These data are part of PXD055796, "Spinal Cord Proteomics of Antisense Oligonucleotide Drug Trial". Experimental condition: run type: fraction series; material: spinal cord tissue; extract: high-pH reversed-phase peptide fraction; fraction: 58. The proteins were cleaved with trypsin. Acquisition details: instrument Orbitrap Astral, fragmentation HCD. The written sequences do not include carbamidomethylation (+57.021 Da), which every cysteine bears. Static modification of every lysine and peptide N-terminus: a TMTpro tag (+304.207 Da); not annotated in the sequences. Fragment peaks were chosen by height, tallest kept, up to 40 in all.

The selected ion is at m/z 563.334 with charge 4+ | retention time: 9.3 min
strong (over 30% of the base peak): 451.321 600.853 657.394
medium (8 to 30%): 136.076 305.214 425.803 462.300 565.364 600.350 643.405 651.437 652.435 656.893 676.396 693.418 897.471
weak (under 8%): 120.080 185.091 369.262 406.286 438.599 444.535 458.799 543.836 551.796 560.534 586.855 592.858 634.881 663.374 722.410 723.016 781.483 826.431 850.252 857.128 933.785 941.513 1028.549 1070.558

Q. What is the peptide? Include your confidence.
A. KWYNLMIQNK
P(correct): 99%
Other contenders: none close

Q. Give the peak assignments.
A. 136.076 (imm Y); 305.214 (intact tag); 369.262 (b1²⁺); 451.321 (y1); 462.300 (b2²⁺); 543.836 (b3²⁺); 565.364 (y2); 600.853 (b4²⁺); 657.394 (b5²⁺); 676.396 (y3-NH3); 693.418 (y3)

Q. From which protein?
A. Succinate-semialdehyde dehydrogenase, mitochondrial (ALDH5A1, P51649), residues 126 to 135.

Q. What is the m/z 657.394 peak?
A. Ion: b5²⁺. m/z: 657.394. Corresponds to the first 5 residues (KWYNL), charge 2+.

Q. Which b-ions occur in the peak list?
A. b1, b2, b3, b4 and b5.

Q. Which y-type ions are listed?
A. y1, y2 and y3.